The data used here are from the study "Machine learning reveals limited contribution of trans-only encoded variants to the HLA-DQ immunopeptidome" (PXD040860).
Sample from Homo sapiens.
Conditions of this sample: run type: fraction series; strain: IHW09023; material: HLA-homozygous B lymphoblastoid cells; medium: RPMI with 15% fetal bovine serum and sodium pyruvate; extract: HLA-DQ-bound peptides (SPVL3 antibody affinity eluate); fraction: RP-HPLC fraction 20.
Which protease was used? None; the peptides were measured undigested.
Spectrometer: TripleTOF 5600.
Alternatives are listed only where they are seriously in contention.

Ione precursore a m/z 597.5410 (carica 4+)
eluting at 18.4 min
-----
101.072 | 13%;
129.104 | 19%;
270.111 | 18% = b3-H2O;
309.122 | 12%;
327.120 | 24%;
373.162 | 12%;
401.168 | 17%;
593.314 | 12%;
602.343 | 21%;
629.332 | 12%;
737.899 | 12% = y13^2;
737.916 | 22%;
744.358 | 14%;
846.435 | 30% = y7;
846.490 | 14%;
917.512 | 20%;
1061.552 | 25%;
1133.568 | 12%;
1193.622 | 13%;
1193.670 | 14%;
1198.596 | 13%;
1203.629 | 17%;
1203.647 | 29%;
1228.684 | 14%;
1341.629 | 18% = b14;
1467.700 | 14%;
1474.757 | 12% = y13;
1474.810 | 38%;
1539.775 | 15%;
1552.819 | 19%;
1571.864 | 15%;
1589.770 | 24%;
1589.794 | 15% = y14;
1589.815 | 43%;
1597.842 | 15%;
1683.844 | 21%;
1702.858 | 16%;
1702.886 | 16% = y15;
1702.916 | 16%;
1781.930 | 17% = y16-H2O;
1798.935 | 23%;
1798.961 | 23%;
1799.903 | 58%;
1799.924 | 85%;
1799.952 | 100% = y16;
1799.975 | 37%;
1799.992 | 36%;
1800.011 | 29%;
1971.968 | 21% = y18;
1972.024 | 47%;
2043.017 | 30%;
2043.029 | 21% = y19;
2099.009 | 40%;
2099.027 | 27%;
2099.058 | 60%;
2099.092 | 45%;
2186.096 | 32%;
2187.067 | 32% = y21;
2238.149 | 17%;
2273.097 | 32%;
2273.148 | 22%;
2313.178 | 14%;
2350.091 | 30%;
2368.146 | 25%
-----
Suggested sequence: [Acetyl]-ASSGAGDPLDSKRGEAPFAQRID, probability 90%
Modified residues: acetylation on the N-terminus
Formula: C100H159N31O37
Theoretical neutral mass: 2386.1513 Da
Mass error: -6.9 ppm
Share of listed intensity explained: 19%
Backbone bonds with an ion: 9 of 22
Observed mass: 2386.135 Da